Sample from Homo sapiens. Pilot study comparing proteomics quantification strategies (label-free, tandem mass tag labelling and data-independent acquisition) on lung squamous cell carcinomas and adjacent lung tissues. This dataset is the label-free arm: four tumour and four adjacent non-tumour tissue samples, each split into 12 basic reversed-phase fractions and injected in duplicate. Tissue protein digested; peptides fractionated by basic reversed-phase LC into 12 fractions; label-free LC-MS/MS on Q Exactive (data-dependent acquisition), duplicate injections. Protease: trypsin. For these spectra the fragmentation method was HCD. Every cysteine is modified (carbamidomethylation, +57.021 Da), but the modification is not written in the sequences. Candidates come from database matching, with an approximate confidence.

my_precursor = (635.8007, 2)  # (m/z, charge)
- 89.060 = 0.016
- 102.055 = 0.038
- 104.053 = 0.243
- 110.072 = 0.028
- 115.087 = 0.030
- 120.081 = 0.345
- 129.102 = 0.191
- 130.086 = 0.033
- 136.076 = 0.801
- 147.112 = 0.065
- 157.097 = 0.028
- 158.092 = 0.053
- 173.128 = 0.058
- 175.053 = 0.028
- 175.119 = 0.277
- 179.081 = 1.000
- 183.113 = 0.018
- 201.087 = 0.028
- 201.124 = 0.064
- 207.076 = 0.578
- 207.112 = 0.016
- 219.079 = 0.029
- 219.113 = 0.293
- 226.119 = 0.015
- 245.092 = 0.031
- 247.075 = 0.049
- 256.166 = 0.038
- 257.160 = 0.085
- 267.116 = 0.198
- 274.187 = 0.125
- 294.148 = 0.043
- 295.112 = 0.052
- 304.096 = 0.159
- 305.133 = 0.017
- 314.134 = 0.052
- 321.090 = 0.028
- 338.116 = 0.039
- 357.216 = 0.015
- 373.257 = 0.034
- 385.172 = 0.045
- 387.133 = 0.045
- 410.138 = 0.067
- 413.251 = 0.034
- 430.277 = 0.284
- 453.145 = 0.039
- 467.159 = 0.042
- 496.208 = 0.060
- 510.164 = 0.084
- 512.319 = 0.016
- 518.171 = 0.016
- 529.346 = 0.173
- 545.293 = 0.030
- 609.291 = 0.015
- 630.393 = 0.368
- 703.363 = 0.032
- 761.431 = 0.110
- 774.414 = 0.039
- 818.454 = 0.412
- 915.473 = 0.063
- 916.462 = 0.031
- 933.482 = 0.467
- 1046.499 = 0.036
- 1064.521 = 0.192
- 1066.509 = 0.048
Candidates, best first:
1. (carb)-YMDGMTVGVVR	99%
Modified residues: carbamylation on the N-terminus
Matched intensity: 77%
Bond coverage: 10 of 10
Neutral mass: 1269.587 Da
Stretches of unproven order: none
Peak labels: 175.12 = y(1)+; 274.19 = y(2)+; 373.26 = y(3)+; 430.28 = y(4)+; 529.35 = y(5)+; 630.39 = y(6)+; 761.43 = y(7)+; 818.45 = y(8)+; 933.48 = y(9)+; 1064.52 = y(10)+; 207.08 = b(1)+; 338.12 = b(2)+; 453.15 = b(3)+; 510.16 = b(4)+; 158.09 = y(1)-NH3+; 257.16 = y(2)-NH3+; 413.25 = y(4)-NH3+; 512.32 = y(5)-NH3+; 915.47 = y(9)-H2O+; 916.46 = y(9)-NH3+; 179.08 = a(1)+; 129.10 = int VG-CO; 157.10 = int VG; 173.13 = int TV-CO; 183.11 = int TV-H2O; 201.12 = int TV; 219.08 = int MD-CO; 247.08 = int MD; 256.17 = int VGV; 304.10 = int MDG; 357.22 = int TVGV; 104.05 = imm M; 136.08 = imm Y